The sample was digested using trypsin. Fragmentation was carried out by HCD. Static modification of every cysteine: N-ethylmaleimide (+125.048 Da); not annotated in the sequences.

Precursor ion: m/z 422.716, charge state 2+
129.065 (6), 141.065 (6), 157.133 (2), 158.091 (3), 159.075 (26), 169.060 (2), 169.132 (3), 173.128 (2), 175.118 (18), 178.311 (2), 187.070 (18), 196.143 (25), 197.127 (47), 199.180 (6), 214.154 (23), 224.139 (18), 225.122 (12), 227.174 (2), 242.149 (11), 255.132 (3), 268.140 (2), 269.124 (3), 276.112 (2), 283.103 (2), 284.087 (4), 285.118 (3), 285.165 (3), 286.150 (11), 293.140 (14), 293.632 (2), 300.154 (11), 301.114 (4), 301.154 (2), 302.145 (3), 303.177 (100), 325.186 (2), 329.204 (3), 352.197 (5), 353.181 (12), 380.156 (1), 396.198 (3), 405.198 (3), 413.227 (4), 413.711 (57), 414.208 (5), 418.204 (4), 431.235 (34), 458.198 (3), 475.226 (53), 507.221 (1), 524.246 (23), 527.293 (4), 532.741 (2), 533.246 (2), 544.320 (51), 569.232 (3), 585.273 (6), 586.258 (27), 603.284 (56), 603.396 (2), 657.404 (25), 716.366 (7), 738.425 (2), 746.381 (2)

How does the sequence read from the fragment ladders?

The precursor m/z of 422.716 at charge 2+ translates to a neutral mass of 843.417 Da.

Reading from the C-terminal end, the y series starts at water plus a proton (19.018):
y1 175.118: +156.100 = R
y2 303.177: +128.059 = Q
y3 418.204: +115.027 = D
y4 475.226: +57.022 = G
y5 603.284: +128.058 = Q
y6 716.366: +113.082 = L/I
Delta mass, final y ion to intact peptide (MH+): 128.06 = Q

Peptide: QLQGDQR | calculated mass: 843.420 Da. Caveat: nothing in these steps tells L from I.

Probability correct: 99%
Fragment annotation: 175.118 y1, 303.177 y2, 418.204 y3, 475.226 y4, 603.284 y5, 302.145 y5 2+, 716.366 y6, 242.149 b2, 158.091 y1-NH3, 285.165 y2-H2O, 286.150 y2-NH3, 458.198 y4-NH3, 585.273 y5-H2O, 586.258 y5-NH3, 293.140 y5-H2O 2+, 293.632 y5-NH3 2+, 224.139 b2-H2O, 225.122 b2-NH3, 352.197 b3-H2O, 353.181 b3-NH3, 524.246 b5-H2O, 214.154 a2, 413.711 precursor-H2O 2+, 301.114 internal-QGD